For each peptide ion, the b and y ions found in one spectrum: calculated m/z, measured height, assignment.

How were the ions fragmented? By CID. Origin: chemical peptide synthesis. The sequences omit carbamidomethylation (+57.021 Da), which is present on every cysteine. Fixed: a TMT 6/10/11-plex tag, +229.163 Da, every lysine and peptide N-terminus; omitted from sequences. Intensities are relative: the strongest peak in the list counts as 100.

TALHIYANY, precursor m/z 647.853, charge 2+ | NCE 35
296.124[9] (y(2)+)
326.703[52] (b(4)++)
331.218[1] (b(1)+)
367.161[4] (y(3)+)
383.245[59] (b(5)++)
402.255[5] (b(2)+)
464.776[72] (b(6)++)
500.295[100] (b(7)++)
515.339[29] (b(3)+)
530.225[15] (y(4)+)
557.316[74] (b(8)++)
652.398[28] (b(4)+)
765.482[55] (b(5)+)
780.367[5] (y(6)+)
928.545[18] (b(6)+)
999.582[12] (b(7)+)

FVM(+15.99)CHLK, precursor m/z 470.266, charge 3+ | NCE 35
313.713[24] (y(3)++)
376.276[100] (y(1)+)
377.239[20] (b(1)+)
393.728[9] (y(4)++)
460.720[56] (b(5)++)
476.307[9] (b(2)+)
489.360[90] (y(2)+)
516.780[6] (y(6)++)
517.262[15] (b(6)++)
623.342[16] (b(3)+)
626.419[33] (y(3)+)
783.373[16] (b(4)+)
786.449[3] (y(4)+)
920.432[1] (b(5)+)

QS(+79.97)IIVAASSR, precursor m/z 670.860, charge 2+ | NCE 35
262.151[1] (y(2)+)
349.183[4] (y(3)+)
358.229[10] (b(1)+)
420.220[6] (y(4)+)
491.257[13] (y(5)+)
492.250[2] (y(9)++)
525.227[6] (b(2)+)
590.326[25] (y(6)+)
638.311[100] (b(3)+)
703.410[17] (y(7)+)
751.395[11] (b(4)+)
816.494[40] (y(8)+)
850.464[10] (b(5)+)
921.501[4] (b(6)+)
983.492[3] (y(9)+)
992.538[6] (b(7)+)
1166.602[2] (b(9)+)

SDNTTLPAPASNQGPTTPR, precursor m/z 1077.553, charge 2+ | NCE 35
432.229[13] (b(2)+)
546.272[4] (b(3)+)
571.320[2] (y(5)+)
628.341[3] (y(6)+)
647.320[6] (b(4)+)
748.367[21] (b(5)+)
756.400[2] (y(7)+)
861.452[42] (b(6)+)
870.443[2] (y(8)+)
957.475[5] (y(9)+)
958.504[4] (b(7)+)
1028.512[3] (y(10)+)
1029.541[20] (b(8)+)
1125.565[28] (y(11)+)
1126.594[7] (b(9)+)
1196.602[5] (y(12)+)
1197.631[4] (b(10)+)
1284.663[1] (b(11)+)
1293.655[100] (y(13)+)
1398.706[2] (b(12)+)
1406.739[14] (y(14)+)
1507.786[8] (y(15)+)
1526.765[3] (b(13)+)
1583.786[2] (b(14)+)
1608.834[3] (y(16)+)
1722.877[12] (y(17)+)
1837.904[1] (y(18)+)
1882.934[1] (b(17)+)

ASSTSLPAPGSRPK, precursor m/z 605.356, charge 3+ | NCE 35
188.642[3] (y(1)++)
301.207[12] (b(1)+)
315.218[3] (y(3)++)
358.734[3] (y(4)++)
376.276[6] (y(1)+)
387.245[3] (y(5)++)
388.239[9] (b(2)+)
435.772[54] (y(6)++)
471.290[4] (y(7)++)
473.328[46] (y(2)+)
475.271[7] (b(3)+)
519.817[100] (y(8)++)
576.319[25] (b(4)+)
619.875[16] (y(10)++)
663.351[46] (b(5)+)
670.398[17] (y(11)++)
671.370[39] (b(12)++)
713.914[12] (y(12)++)
716.462[1] (y(4)+)
719.896[4] (b(13)++)
757.430[57] (y(13)++)
773.483[4] (y(5)+)
776.435[61] (b(6)+)
870.536[35] (y(6)+)
873.488[1] (b(7)+)
941.573[7] (y(7)+)
944.525[30] (b(8)+)
1038.626[42] (y(8)+)
1238.742[1] (y(10)+)

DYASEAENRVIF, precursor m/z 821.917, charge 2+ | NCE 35
345.197[28] (b(1)+)
508.260[17] (b(2)+)
534.340[3] (y(4)+)
579.298[23] (b(3)+)
633.302[78] (b(9)++)
648.383[59] (y(5)+)
649.822[16] (y(11)++)
666.330[17] (b(4)+)
682.836[46] (b(10)++)
739.378[100] (b(11)++)
777.425[14] (y(6)+)
795.372[42] (b(5)+)
848.462[37] (y(7)+)
866.409[27] (b(6)+)
977.505[9] (y(8)+)
995.452[58] (b(7)+)
1064.537[21] (y(9)+)
1109.495[7] (b(8)+)
1135.574[17] (y(10)+)
1298.638[32] (y(11)+)
1364.664[1] (b(10)+)

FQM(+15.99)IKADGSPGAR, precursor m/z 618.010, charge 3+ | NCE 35
544.284[9] (y(6)+)
597.359[100] (b(6)++)
654.873[10] (b(7)++)
726.900[2] (b(9)++)
839.455[1] (b(12)++)

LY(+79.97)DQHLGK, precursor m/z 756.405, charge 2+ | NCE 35
343.254[6] (b(1)+)
376.276[25] (y(1)+)
433.297[37] (y(2)+)
463.766[2] (y(6)++)
540.260[1] (b(6)++)
546.381[27] (y(3)+)
568.771[1] (b(7)++)
585.281[7] (y(7)++)
586.284[9] (b(2)+)
683.440[28] (y(4)+)
701.311[100] (b(3)+)
811.499[51] (y(5)+)
829.369[17] (b(4)+)
926.526[7] (y(6)+)
966.428[28] (b(5)+)
1079.512[24] (b(6)+)
1136.534[15] (b(7)+)
1169.555[7] (y(7)+)

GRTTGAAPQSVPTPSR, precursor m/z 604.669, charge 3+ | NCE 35
175.119[2] (y(1)+)
222.150[1] (b(2)++)
230.629[4] (y(4)++)
272.674[2] (b(3)++)
279.156[4] (y(5)++)
351.708[2] (b(5)++)
359.204[10] (y(3)+)
387.227[6] (b(6)++)
422.746[22] (b(7)++)
436.235[1] (y(8)++)
443.293[4] (b(2)+)
460.251[9] (y(4)+)
471.272[35] (b(8)++)
484.762[11] (y(9)++)
520.280[9] (y(10)++)
535.301[49] (b(9)++)
544.340[2] (b(3)+)
555.799[2] (y(11)++)
557.304[100] (y(5)+)
578.817[85] (b(10)++)
584.309[12] (y(12)++)
628.351[36] (b(11)++)
634.833[1] (y(13)++)
645.388[1] (b(4)+)
656.373[12] (y(6)+)
676.878[2] (b(12)++)
685.357[4] (y(14)++)
702.410[2] (b(5)+)
727.402[20] (b(13)++)
743.405[31] (y(7)+)
763.408[2] (y(15)++)
773.447[7] (b(6)+)
775.928[1] (b(14)++)
819.444[17] (b(15)++)
844.484[27] (b(7)+)
871.463[6] (y(8)+)
968.516[14] (y(9)+)
1039.553[5] (y(10)+)
1069.595[1] (b(9)+)
1156.627[2] (b(10)+)
1255.696[5] (b(11)+)
1268.659[1] (y(13)+)

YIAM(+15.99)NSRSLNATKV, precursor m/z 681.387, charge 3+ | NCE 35
393.234[3] (b(1)+)
475.344[2] (y(2)+)
506.318[2] (b(2)+)
559.348[2] (y(8)++)
576.392[3] (y(3)+)
577.355[3] (b(3)+)
647.429[2] (y(4)+)
659.886[100] (y(10)++)
761.472[3] (y(5)+)
768.922[2] (y(12)++)
825.464[3] (y(13)++)
874.556[5] (y(6)+)
961.588[3] (y(7)+)

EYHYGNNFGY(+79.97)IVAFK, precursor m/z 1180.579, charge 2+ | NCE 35
359.213[24] (b(1)+)
376.276[63] (y(1)+)
522.276[48] (b(2)+)
523.344[85] (y(2)+)
553.796[1] (y(7)++)
554.256[3] (b(7)++)
594.381[86] (y(3)+)
627.791[2] (b(8)++)
656.301[7] (b(9)++)
659.335[88] (b(3)+)
684.352[3] (y(9)++)
693.450[45] (y(4)+)
741.373[4] (y(10)++)
769.884[13] (y(11)++)
777.816[28] (b(10)++)
806.534[44] (y(5)+)
822.398[75] (b(4)+)
834.358[18] (b(11)++)
851.416[12] (y(12)++)
879.420[38] (b(5)+)
883.893[5] (b(12)++)
919.945[41] (y(13)++)
992.945[35] (b(14)++)
993.463[94] (b(6)+)
1001.477[64] (y(14)++)
1049.563[37] (y(6)+)
1106.585[100] (y(7)+)
1107.506[93] (b(7)+)
1253.653[43] (y(8)+)
1254.574[82] (b(8)+)
1311.596[14] (b(9)+)
1367.696[32] (y(9)+)
1481.739[16] (y(10)+)
1538.761[65] (y(11)+)
1554.625[20] (b(10)+)
1667.709[19] (b(11)+)
1701.824[42] (y(12)+)
1766.778[33] (b(12)+)
1837.815[24] (b(13)+)
1838.883[60] (y(13)+)
1984.883[25] (b(14)+)